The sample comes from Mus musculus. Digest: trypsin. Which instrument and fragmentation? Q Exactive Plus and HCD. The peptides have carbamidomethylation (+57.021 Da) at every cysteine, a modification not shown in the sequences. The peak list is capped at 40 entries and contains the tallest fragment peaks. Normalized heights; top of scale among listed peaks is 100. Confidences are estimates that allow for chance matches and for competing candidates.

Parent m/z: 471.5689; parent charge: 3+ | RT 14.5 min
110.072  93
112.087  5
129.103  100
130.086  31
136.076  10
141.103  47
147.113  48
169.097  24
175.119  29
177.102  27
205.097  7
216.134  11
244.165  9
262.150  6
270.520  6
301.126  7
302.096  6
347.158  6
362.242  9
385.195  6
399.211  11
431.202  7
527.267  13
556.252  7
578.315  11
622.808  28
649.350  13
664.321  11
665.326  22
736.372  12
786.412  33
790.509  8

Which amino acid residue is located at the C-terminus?
K, lysine.

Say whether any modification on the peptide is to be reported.
No reportable modification.

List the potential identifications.
  APSAYHHASESKK [high]

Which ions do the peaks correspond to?
129.103 (y1-H2O) | 110.072 (imm. H) | 147.113 (y1) | 141.103 (a2) | 786.412 (y7) | 130.086 (y1-NH3) | 622.808 (y11++) | 169.097 (b2) | 649.350 (y6) | 578.315 (y5) | 216.134 (internal SK) | 136.076 (imm. Y) | 362.242 (y3) | 556.252 (internal PSAYH) | 385.195 (y7-NH3++)